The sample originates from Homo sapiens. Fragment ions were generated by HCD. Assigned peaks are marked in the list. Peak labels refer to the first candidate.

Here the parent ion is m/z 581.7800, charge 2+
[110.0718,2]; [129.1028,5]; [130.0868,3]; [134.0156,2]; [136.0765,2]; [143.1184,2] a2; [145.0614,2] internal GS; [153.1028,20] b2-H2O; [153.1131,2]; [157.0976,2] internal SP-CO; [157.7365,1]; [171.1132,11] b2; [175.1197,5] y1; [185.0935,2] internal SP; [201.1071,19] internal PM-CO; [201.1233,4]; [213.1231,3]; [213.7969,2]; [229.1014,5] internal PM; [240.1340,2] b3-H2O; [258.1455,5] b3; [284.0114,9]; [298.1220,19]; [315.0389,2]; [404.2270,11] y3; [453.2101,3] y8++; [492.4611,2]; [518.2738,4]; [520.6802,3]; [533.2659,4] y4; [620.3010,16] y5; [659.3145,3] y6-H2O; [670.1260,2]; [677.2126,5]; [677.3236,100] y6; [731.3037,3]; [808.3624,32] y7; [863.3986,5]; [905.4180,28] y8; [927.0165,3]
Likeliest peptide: LGSPMGSEQTR
Match confidence: 99%
Modified residues: none; Elemental formula: C46H79N15O18S; Theoretical neutral mass: 1161.5448 Da; Error: +0.5 ppm; Intensity explained: 77%; Protein: Engulfment and cell motility protein 3 (ELMO3, Q96BJ8); Protein positions: 662-672; Observed mass: 1161.545 Da; Order taken from the database: L1-G2, Q9-T10